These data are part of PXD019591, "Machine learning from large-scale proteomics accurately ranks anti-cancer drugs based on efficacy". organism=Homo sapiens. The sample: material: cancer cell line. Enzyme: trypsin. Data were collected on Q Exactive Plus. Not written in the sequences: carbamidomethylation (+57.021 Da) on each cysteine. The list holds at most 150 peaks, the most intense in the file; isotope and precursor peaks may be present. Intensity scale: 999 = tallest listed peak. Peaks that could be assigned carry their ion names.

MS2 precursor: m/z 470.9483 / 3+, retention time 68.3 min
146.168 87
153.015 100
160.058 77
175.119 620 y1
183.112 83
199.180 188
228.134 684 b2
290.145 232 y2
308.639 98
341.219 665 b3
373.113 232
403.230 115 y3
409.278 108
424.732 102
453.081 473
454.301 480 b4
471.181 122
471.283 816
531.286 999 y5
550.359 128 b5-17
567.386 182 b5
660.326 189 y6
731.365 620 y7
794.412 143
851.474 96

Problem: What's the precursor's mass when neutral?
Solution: 1409.823 Da = 3 × (m/z − 1.00728).

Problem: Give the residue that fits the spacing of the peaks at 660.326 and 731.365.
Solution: Taking the difference yields 71.039, in agreement with alanine (A), residue mass 71.037.

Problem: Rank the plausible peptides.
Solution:
1. LNIIIIAEGAIDR (99%)